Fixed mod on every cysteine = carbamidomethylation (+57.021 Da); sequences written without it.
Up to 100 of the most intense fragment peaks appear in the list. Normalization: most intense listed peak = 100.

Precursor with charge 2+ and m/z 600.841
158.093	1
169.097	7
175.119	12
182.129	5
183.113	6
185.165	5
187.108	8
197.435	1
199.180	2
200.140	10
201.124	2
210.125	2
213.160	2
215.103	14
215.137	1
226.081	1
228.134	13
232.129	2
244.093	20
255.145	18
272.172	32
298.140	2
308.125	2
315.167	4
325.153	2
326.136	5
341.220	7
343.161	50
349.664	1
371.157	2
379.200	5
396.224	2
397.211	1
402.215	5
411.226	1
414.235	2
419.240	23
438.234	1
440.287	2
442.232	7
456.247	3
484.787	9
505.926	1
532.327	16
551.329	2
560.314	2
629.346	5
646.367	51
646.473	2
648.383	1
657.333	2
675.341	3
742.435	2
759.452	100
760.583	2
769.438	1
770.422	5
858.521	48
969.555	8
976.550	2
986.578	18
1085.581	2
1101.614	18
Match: VDQVLNLFPR, near certain
PTMs: none
Theoretical neutral mass: 1199.6663 Da
Bonds covered: 9 of 9
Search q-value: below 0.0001
From protein: HD-GYP domain-containing protein (B9G79_10215, A0A1Z3N8W7)
Measured neutral mass: 1199.667 Da
Matched peaks:
- 158.093: y1-NH3+
- 175.119: y1+
- 185.165: internal VL-CO
- 187.108: a2+
- 200.140: internal QV-CO
- 213.160: internal VL
- 215.103: b2+
- 228.134: internal QV
- 244.093: internal DQ
- 255.145: y2-NH3+
- 272.172: y2+
- 315.167: a3+
- 325.153: b3-H2O+
- 326.136: b3-NH3+
- 341.220: internal QVL
- 343.161: b3+
- 402.215: y3-NH3+
- 414.235: a4+
- 419.240: y3+
- 440.287: internal VLNL
- 442.232: b4+
- 456.247: internal DQVL
- 532.327: y4+
- 629.346: y5-NH3+
- 646.367: y5+
- 759.452: y6+
- 858.521: y7+
- 969.555: y8-NH3+
- 986.578: y8+
- 1101.614: y9+

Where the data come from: Conditions of this sample: organism: Bdellovibrio bacteriovorus; material: cells; extract: whole cell extract; method: Q Exactive, HCD, 120 min gradient. Proteins were proteolysed with trypsin. The experiment used HCD for fragmentation.